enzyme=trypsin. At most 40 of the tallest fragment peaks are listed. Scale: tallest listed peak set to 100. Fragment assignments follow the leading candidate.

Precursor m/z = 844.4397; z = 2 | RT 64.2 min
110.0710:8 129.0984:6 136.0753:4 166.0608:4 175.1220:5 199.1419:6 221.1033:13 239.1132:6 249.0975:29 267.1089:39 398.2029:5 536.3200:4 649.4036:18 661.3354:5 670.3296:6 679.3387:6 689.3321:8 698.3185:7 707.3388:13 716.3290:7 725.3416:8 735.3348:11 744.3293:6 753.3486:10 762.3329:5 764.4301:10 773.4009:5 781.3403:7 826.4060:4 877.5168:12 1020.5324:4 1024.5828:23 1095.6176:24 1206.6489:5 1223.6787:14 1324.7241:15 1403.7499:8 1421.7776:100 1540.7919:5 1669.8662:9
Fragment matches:
110.0710,imm(H)
239.1132,a2
249.0975,b2-H2O
267.1089,b2
398.2029,internal PTQA
536.3200,y4
649.4036,y5
764.4301,y6
877.5168,y7
1024.5828,y8
1095.6176,y9
1206.6489,y10-NH3
1223.6787,y10
1324.7241,y11
1421.7776,y12
What it could be:
  EHPTQAFLDLFTIR (99%)
PTMs: none
Formula: C78H118N20O22
Mass error: -4.8 ppm
Bond coverage: 9 of 13
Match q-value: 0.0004